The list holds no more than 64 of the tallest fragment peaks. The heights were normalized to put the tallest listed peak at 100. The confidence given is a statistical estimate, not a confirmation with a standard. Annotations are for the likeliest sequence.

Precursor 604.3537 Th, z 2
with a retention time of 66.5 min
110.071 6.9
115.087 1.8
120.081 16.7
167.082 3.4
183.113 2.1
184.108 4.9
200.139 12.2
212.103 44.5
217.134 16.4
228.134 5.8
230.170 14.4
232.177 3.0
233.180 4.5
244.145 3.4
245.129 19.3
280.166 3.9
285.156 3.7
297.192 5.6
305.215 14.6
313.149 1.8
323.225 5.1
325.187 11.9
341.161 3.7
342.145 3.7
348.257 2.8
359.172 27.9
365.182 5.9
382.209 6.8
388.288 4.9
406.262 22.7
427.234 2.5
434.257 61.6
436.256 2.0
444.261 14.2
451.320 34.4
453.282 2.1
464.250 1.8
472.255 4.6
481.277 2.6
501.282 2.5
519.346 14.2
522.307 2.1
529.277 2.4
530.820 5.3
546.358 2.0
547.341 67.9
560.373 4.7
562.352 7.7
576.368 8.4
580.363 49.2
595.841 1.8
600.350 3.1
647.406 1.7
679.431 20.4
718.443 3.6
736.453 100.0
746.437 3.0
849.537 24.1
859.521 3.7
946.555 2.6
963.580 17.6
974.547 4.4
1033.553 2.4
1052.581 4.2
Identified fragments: 120.081 imm. F, 184.108 int PN-CO, 200.139 int NI-CO, 212.103 int PN, 217.134 a2, 228.134 int NI, 245.129 b2, 285.156 int NIG, 305.215 intact tag, 325.187 int PNI, 341.161 b3-H2O, 342.145 b3-NH3, 359.172 b3, 382.209 int PNIG, 444.261 a4, 451.320 y1, 472.255 b4, 481.277 int PNIGV, 501.282 a5, 522.307 y7-NH3(2+), 529.277 b5, 530.820 y7(2+), 562.352 y2-H2O, 580.363 y2, 595.841 precursor-NH3(2+), 679.431 y3, 718.443 y4-H2O, 736.453 y4, 849.537 y5, 946.555 y6-NH3, 963.580 y6
Peptide call: FPNIGVEK(tmtpro)
Confidence: 99%
Also possible: -
Modified residues: a TMTpro tag on K8 | Precursor mass error: -0.4 ppm | From protein: Disintegrin and metalloproteinase domain-containing protein 10 (Adam10, Q10743) | Protein positions: 293-300 | Species: Rattus norvegicus | Order taken from the database: none

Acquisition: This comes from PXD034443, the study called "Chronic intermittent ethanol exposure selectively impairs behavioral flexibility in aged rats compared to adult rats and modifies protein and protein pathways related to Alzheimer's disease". Material from Rattus norvegicus was analysed. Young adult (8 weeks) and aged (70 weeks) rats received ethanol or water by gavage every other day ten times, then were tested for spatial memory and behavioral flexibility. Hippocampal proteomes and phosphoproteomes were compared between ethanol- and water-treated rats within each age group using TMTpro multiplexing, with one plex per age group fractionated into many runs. Sample conditions: material: hippocampus; time: young adult (8 weeks old at start); tmt mix: ethanol gavage and water gavage rats; fraction: 1. For digestion, trypsin was used. Instrument = Q Exactive HF.